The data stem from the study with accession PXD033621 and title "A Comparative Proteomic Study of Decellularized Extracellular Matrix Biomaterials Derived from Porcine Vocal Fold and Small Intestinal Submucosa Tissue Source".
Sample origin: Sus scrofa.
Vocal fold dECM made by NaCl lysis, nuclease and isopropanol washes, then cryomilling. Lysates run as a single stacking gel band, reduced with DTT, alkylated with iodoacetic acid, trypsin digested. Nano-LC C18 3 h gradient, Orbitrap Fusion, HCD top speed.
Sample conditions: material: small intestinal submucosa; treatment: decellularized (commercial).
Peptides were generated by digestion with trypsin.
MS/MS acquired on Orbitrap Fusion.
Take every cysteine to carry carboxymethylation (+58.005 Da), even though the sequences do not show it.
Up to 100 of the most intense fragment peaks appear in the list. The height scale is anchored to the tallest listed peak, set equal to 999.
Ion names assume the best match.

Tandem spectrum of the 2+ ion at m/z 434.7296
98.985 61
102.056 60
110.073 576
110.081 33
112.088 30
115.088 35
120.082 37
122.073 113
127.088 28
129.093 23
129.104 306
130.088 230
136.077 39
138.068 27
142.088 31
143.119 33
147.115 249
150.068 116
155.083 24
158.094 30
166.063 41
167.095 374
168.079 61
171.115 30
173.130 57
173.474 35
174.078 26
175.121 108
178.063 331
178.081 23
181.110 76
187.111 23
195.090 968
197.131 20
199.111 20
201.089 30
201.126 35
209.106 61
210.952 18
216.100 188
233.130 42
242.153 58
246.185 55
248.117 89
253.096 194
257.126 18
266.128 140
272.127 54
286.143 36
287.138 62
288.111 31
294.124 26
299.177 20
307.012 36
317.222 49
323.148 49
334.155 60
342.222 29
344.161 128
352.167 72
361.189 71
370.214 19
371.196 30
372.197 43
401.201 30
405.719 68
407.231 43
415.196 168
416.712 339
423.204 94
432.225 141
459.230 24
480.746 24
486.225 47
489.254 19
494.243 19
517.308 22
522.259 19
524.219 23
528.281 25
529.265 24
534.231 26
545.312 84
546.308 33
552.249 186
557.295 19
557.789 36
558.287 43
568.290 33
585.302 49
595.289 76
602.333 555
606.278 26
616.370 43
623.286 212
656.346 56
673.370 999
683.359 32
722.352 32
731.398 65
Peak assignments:
ion	m/z
y1 +K	147.12
y2 +V	246.19
y3 +A	317.22
y5 +AE	517.31
y6 +V	616.37
y7 +D	731.40
b2 +HD	253.10
b3 +V	352.17
b4 +A	423.20
b5 +E	552.25
b6 +A	623.29
b7 +V	722.35
y1-H2O	129.10
y1-NH3	130.09
b3-H2O	334.16
b5-H2O	534.23
a6	595.29
int. AEA	272.13
int. DVA	286.14
int. VAEA	371.20
E immonium	102.06
H immonium	110.07
Top candidate: HDVAEAVK
Confidence: 99%
Modified residues: none
Formula: C37H61N11O13
Precursor error: -0.4 ppm
Cleavages seen: 7 of 7
Precursor neutral mass: 867.445 Da
Order not fixed by the main ion series: none